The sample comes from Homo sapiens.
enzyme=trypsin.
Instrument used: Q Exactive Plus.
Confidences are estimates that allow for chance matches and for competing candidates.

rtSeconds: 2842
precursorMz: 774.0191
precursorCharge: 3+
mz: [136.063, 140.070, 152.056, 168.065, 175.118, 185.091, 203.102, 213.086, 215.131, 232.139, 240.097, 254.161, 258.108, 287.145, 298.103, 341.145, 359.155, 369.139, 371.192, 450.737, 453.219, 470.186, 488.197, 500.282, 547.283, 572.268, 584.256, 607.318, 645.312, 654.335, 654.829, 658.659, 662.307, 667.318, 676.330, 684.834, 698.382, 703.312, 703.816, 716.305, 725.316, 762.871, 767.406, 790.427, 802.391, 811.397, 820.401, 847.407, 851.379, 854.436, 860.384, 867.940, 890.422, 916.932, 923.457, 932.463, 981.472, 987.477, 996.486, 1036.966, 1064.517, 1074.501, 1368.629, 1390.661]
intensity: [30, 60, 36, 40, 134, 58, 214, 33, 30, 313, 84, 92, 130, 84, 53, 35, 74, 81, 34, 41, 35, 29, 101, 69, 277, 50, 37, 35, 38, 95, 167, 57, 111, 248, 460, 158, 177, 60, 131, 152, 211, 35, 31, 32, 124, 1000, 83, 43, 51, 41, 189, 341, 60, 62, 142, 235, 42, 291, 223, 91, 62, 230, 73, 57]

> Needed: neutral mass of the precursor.
Applying (m/z − 1.00728) × 3 yields 2319.035 Da.

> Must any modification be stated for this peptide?
Yes, this peptide has phosphorylation on S10.

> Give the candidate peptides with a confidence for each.
  TEQELPRPQS[+79.9663]PSDLDSLDGR (very strong, 99%)

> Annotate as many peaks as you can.
811.397 -> y15-H3PO4 2+ | 867.940 -> y16-H3PO4 2+ | 232.139 -> y2 | 547.283 -> y5 | 932.463 -> y17-H3PO4 2+ | 1074.501 -> y10 | 996.486 -> y18-H3PO4 2+ | 203.102 -> a2 | 860.384 -> y15 2+ | 175.118 -> y1 | 258.108 -> internal EQ | 662.307 -> y6 | 488.197 -> b4 | 254.161 -> internal PR | 1036.966 -> y18-NH3 2+ | 240.097 -> internal EQ-H2O | 359.155 -> b3 | 1368.629 -> y13-H3PO4 | 916.932 -> y16 2+ | 890.422 -> y8 | 185.091 -> internal PS | 851.379 -> y15-H2O 2+ | 572.268 -> y11-H3PO4 2+ | 854.436 -> b7 | 584.256 -> b5-NH3 | 762.871 -> y14-H3PO4 2+ | 341.145 -> b3-H2O | 371.192 -> internal QEL | 213.086 -> b2-H2O | 470.186 -> b4-H2O

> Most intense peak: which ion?
m/z 811.397 is y15-H3PO4 2+: the last 15 residues (PRPQSPSDLDSLDGR), charge 2+ after loss of phosphoric acid.